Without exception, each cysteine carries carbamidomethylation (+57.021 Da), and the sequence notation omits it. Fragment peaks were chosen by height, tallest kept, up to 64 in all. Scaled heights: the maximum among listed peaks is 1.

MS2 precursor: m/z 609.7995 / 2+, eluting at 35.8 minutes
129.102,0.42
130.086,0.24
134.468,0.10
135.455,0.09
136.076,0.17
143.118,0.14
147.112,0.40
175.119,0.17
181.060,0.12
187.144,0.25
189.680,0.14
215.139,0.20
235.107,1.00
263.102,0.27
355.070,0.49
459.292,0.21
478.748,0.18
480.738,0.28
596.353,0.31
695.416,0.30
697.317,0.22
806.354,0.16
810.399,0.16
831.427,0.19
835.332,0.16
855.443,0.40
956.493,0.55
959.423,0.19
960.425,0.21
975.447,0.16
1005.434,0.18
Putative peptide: DFTCVHQALK (99%)
PTMs: only the fixed ones
Monoisotopic mass: 1217.5863 Da
Mass error: -1.5 ppm
Matched intensity: 53%
Cleavages seen: 6 of 9
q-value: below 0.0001
Protein match: Plasma protease C1 inhibitor (SERPING1, P05155)
Protein's organism: Homo sapiens
Neutral mass: 1217.584 Da
Stretches of unproven order: D1-F2, Q7-L9
Assignments: 235.107 (a2); 956.493 (y8); 129.102 (y1-H2O); 147.112 (y1); 855.443 (y7); 596.353 (y5); 695.416 (y6); 263.102 (b2); 130.086 (y1-NH3); 459.292 (y4); 478.748 (y8(2+))

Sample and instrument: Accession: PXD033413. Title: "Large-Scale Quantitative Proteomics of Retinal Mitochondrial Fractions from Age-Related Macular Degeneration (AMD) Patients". The sample was obtained from Homo sapiens. Sample details: material: retinal pigment epithelium, organelle-enriched fraction; clinical group: early AMD (Minnesota Grading System stage 2). Enzymatic digestion was performed using trypsin. Measurements were performed with Orbitrap Fusion Lumos as the instrument.